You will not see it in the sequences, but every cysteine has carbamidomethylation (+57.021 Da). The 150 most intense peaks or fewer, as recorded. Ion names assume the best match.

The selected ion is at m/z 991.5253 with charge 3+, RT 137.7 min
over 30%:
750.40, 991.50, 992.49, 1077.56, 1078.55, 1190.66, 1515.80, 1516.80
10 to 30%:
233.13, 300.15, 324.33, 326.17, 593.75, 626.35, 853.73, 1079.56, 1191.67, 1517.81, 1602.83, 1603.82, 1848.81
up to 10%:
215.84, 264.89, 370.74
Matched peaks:
300.15	b3
626.35	b6
750.40	y7
1077.56	y10
1078.55	y10 13C
1079.56	y10 13C2
1515.80	y14
1516.80	y14 13C
1517.81	y14 13C2
1602.83	y15
1603.82	y15 13C
Matches:
#1 ADIINVVNGPITYSPDILPMVGPHQGVR (confidence 0.90)
Elemental formula: C133H214N36O39S; Mass error: -1.6 ppm; Backbone bonds with an ion: 6 of 27; From protein: Dimethylglycine dehydrogenase, mitochondrial (DMGDH, Q9UI17); Position in protein: 362-389; Stretches of unproven order: A1-I3, I4-V6, V7-Y13, P15-L18, P19-V21, G22-R28

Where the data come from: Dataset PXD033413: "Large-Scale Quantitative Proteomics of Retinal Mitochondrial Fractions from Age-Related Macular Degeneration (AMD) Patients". Source species: Homo sapiens. Conditions of this sample: material: retinal pigment epithelium, organelle-enriched fraction; clinical group: no AMD (Minnesota Grading System stage 1). Enzyme: trypsin. Data acquired on Orbitrap Fusion Lumos.